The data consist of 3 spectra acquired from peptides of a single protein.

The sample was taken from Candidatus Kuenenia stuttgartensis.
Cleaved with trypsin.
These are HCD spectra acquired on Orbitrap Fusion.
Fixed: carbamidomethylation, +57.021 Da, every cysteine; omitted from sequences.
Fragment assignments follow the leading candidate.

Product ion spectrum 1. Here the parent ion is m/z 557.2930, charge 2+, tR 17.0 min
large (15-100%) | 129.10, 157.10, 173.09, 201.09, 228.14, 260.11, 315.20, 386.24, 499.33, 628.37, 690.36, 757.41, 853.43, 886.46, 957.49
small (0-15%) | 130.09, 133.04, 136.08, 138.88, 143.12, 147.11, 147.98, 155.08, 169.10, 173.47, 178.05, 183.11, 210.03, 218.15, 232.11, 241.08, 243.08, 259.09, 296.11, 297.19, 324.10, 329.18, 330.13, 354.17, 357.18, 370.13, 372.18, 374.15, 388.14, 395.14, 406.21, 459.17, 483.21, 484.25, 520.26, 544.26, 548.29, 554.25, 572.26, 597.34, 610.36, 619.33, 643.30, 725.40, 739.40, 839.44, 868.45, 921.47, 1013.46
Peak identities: 129.10 (a2+), 130.09 (y1-NH3+), 147.11 (y1+), 157.10 (b2+), 169.10 (internal AP), 173.09 (internal AE-CO), 201.09 (internal AE), 218.15 (y2+), 228.14 (b3+), 241.08 (internal EE-H2O), 259.09 (internal EE), 297.19 (y3-H2O+), 315.20 (y3+), 329.18 (a4+), 330.13 (internal AEE), 354.17 (internal EEL-H2O), 357.18 (b4+), 370.13 (internal EEE-H2O), 372.18 (internal EEL), 386.24 (y4+), 388.14 (internal EEE), 459.17 (internal AEEE), 499.33 (y5+), 548.29 (prec-H2O++), 610.36 (y6-H2O+), 628.37 (y6+), 739.40 (y7-H2O+), 757.41 (y7+), 868.45 (y8-H2O+), 886.46 (y8+), 957.49 (y9+)
Peptide call: GVAEEELAPAK
How sure: confident, 99%
Alternative assignments: n/a
Looks chimeric with: VCYAVNCVK (2+, m/z 556.76): 260.11 (b2+), 406.21 (y3+), 520.26 (y4+), 619.33 (y5+), 690.36 (y6+), 853.43 (y7+), 1013.46 (y8+)

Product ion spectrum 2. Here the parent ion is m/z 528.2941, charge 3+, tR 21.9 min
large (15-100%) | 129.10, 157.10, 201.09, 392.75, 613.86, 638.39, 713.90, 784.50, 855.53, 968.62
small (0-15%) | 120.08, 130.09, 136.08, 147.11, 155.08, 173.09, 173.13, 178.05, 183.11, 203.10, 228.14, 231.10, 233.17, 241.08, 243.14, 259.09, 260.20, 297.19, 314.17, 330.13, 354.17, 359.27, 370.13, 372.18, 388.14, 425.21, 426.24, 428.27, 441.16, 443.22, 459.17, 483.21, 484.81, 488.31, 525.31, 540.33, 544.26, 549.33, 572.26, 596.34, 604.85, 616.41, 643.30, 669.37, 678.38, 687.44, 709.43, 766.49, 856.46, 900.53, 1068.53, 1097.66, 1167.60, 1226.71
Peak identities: 129.10 (a2+), 130.09 (y1-NH3+), 147.11 (y1+), 157.10 (b2+), 173.09 (internal AE-CO), 201.09 (internal AE), 228.14 (b3+), 231.10 (internal EE-CO), 241.08 (internal EE-H2O), 243.14 (internal EL), 259.09 (internal EE), 260.20 (y2+), 297.19 (internal PAK), 314.17 (internal ELA), 330.13 (internal AEE), 354.17 (internal EEL-H2O), 359.27 (y3+), 370.13 (internal EEE-H2O), 372.18 (internal EEL), 388.14 (internal EEE), 392.75 (y7++), 426.24 (internal PAKE), 428.27 (y8++), 443.22 (internal EELA), 459.17 (internal AEEE), 484.81 (y9++), 488.31 (y4+), 525.31 (internal PAKEV), 540.33 (y10-H2O++), 549.33 (y10++), 604.85 (y11-H2O++), 613.86 (y11++), 616.41 (y5+), 638.39 (internal PAKEVL), 669.37 (y12-H2O++), 678.38 (y12++), 687.44 (y6+), 713.90 (y13++), 766.49 (y7-H2O+), 784.50 (y7+), 855.53 (y8+), 968.62 (y9+), 1097.66 (y10+), 1226.71 (y11+)
Peptide call: GVAEEELAPAKEVLK
How sure: confident, 99%
Alternative assignments: n/a

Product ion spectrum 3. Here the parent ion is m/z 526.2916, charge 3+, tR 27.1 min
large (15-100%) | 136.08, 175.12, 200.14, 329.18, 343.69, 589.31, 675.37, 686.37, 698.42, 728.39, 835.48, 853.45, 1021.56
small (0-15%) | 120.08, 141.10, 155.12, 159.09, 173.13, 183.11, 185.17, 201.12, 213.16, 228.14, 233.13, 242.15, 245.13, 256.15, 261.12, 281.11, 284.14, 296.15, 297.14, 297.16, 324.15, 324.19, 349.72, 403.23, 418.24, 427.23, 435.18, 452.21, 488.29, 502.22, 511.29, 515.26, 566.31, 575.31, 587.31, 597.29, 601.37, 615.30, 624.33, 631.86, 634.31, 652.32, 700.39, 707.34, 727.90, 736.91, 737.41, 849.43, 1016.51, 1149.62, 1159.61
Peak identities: 159.09 (W immonium), 173.13 (internal IS-CO), 175.12 (y1+), 183.11 (internal IS-H2O), 200.14 (a2+), 201.12 (internal IS), 228.14 (b2+), 242.15 (internal IQ), 296.15 (internal WH-CO), 297.16 (b3-H2O+), 324.15 (internal WH), 329.18 (internal SIQ), 349.72 (y6++), 418.24 (y7++), 452.21 (internal QWH), 488.29 (y4+), 511.29 (y8++), 515.26 (internal SIQW), 566.31 (y9-H2O++), 575.31 (y9++), 601.37 (y5+), 631.86 (y10++), 675.37 (y11++), 698.42 (y6+), 835.48 (y7+), 1021.56 (y8+), 1149.62 (y9+)
Peptide call: NISIQWHPLALER
How sure: confident, 99%
Alternative assignments: n/a
Looks chimeric with: KEDEILYPWIDR (3+, m/z 526.27): 403.23 (y3+), 502.22 (b4+), 589.31 (y4+), 615.30 (b5+), 686.37 (y5+), 728.39 (b6+), 849.43 (y6+)

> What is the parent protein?
Nitrite:nitrate oxidoreductase subunit gamma (narI, A0A6G7GKX0, Kuenenia stuttgartiensis).

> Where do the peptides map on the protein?
GVAEEELAPAK (35-45), GVAEEELAPAKEVLK (35-49), NISIQWHPLALER (305-317).

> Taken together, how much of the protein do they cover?
9%, that is 28 of 321 residues.